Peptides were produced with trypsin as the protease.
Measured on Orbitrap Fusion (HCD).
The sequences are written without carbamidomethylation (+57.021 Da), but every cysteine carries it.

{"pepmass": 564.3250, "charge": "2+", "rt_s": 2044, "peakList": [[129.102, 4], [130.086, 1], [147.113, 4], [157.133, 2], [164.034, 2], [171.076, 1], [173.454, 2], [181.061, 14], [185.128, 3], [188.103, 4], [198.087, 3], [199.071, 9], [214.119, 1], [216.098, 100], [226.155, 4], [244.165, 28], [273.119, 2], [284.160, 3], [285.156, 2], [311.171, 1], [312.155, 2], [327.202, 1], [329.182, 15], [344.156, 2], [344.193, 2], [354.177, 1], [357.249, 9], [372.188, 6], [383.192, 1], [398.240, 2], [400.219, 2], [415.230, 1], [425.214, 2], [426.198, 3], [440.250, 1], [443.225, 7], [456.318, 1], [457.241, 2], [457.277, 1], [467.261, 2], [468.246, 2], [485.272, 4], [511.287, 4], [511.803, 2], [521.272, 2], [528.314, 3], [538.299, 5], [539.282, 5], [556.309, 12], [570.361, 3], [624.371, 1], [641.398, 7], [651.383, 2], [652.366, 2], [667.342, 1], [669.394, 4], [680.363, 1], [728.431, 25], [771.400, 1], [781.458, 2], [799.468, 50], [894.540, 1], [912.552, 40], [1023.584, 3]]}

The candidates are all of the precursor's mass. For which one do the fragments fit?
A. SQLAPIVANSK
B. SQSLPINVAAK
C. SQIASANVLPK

(C)

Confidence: near certain
Peak assignments: 129.102 = y1-H2O+ | 130.086 = y1-NH3+ | 147.113 = y1+ | 157.133 = int(IA-CO) | 185.128 = int(IA) | 188.103 = a2+ | 198.087 = b2-H2O+ | 199.071 = b2-NH3+ | 214.119 = int(NV) | 216.098 = b2+ | 226.155 = y2-H2O+ | 244.165 = y2+ | 273.119 = int(SAN) | 285.156 = int(ANV) | 311.171 = b3-H2O+ | 312.155 = b3-NH3+ | 327.202 = int(NVL) | 329.182 = b3+ | 344.156 = int(ASAN) | 357.249 = y3+ | 372.188 = int(SANV) | 383.192 = b4-NH3+ | 398.240 = int(ANVL) | 400.219 = b4+ | 456.318 = y4+ | 511.803 = y10-H2O++ | 570.361 = y5+ | 624.371 = y6-NH3+ | 641.398 = y6+ | 728.431 = y7+ | 771.400 = b8+ | 781.458 = y8-H2O+ | 799.468 = y8+ | 894.540 = y9-H2O+ | 912.552 = y9+ | 1023.584 = y10-NH3+